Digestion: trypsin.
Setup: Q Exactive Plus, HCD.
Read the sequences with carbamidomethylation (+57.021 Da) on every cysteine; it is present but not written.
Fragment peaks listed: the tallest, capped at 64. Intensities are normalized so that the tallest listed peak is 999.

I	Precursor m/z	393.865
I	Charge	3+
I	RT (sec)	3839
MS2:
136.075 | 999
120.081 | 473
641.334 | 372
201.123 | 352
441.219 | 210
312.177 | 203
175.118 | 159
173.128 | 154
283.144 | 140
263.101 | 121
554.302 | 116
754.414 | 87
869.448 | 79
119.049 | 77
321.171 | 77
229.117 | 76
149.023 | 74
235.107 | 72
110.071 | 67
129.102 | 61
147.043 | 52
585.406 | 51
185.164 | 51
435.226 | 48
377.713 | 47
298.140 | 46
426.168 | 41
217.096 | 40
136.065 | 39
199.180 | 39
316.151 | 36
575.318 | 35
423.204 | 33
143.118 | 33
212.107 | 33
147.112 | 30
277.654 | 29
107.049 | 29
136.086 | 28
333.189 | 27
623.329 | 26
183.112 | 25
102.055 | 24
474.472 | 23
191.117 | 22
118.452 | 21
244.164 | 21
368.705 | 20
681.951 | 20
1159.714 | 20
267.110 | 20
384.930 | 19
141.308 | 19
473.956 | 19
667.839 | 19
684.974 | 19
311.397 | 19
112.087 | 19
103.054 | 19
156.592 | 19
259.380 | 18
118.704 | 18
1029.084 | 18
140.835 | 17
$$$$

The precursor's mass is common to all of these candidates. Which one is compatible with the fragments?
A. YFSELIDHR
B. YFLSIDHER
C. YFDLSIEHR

Choice C (YFDLSIEHR). Totals of matched b and y ions: 5 for A, 4 for B and 13 for C.

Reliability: 99%
Marked peaks:
136.08	immonium Y
120.08	immonium F
641.33	y5
201.12	internal LS
441.22	y3
312.18	y2
175.12	y1
173.13	internal LS-CO
283.14	a2
263.10	internal FD
554.30	y4
754.41	y6
869.45	y7
321.17	y5 2+
229.12	internal DL
235.11	internal FD-CO
110.07	immonium H
435.23	y7 2+
377.71	y6 2+
298.14	internal DLS-H2O
426.17	b3
316.15	internal DLS
423.20	y3-H2O
212.11	y3-H2O 2+
277.65	y4 2+
623.33	y5-H2O
183.11	internal LS-H2O
102.06	immonium E
368.71	y6-H2O 2+
267.11	internal EH
112.09	immonium R-NH3
156.59	y2 2+